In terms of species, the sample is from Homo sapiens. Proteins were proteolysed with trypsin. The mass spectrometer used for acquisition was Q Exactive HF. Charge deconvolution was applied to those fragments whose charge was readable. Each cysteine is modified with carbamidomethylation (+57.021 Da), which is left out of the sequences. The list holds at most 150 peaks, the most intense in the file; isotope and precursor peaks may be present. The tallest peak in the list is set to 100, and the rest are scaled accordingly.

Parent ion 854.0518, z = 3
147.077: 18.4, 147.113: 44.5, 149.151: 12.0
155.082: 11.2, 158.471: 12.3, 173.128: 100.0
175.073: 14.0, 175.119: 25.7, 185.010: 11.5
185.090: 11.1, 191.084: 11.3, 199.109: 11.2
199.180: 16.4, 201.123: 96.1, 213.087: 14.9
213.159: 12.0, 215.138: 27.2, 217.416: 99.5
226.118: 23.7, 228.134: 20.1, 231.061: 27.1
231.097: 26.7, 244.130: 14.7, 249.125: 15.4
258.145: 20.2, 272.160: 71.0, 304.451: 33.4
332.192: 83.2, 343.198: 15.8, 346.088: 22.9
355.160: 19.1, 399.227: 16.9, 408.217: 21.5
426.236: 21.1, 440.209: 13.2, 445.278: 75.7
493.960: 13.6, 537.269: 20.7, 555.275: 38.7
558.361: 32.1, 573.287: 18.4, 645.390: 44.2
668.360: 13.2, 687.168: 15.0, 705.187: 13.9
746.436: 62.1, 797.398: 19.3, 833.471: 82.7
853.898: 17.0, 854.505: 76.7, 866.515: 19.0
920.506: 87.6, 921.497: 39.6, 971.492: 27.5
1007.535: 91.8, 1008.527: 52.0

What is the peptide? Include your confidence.
SIAATELEDDDDDYSSSTSLLGQK [0.99]

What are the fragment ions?
147.077 → int SS-CO
147.113 → y1
173.128 → a2
175.073 → int SS
201.123 → b2
213.087 → int TE-H2O
226.118 → int AAT-H2O
231.061 → int DD
231.097 → int TE
244.130 → int AAT
258.145 → y2-NH3
272.160 → b3
332.192 → y3
343.198 → b4
346.088 → int DDD
426.236 → b5-H2O
445.278 → y4
555.275 → b6-H2O
558.361 → y5
573.287 → b6
645.390 → y6
668.360 → b7-H2O
746.436 → y7
797.398 → b8-H2O
833.471 → y8
920.506 → y9
1007.535 → y10